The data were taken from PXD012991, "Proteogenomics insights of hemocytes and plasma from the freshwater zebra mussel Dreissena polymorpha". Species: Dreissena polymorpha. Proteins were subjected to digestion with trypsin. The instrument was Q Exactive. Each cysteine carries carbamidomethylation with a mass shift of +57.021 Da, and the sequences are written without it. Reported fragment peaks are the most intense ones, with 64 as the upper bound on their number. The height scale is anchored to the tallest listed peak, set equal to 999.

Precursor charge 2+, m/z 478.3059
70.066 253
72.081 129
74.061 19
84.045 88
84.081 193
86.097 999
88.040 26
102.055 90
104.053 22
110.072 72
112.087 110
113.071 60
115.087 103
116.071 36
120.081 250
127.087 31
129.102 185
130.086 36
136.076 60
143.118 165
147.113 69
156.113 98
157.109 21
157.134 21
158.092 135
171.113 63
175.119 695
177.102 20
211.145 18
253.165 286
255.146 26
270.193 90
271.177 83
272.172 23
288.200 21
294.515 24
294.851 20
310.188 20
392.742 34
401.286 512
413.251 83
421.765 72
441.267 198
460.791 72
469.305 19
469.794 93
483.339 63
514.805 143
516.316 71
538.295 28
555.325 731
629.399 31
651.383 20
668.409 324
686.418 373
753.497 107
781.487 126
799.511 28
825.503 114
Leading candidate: RLGDLIIR (0.55); or RLGLDIIR (0.45)
The peaks leave doubt about the order of one residue pair.
Identified fragments (best match):
175.119 → y1+
288.200 → y2+
401.286 → y3+
629.399 → y5+
686.418 → y6+
799.511 → y7+
270.193 → b2+
555.325 → b5+
668.409 → b6+
781.487 → b7+
157.109 → y1-H2O+
158.092 → y1-NH3+
271.177 → y2-NH3+
253.165 → b2-NH3+
310.188 → b3-NH3+
538.295 → b5-NH3+
651.383 → b6-NH3+
753.497 → a7+
469.305 → p-H2O++
469.794 → p-NH3++
143.118 → int. LG-CO
171.113 → int. LG
86.097 → imm. L/I
88.040 → imm. D
112.087 → imm. R-NH3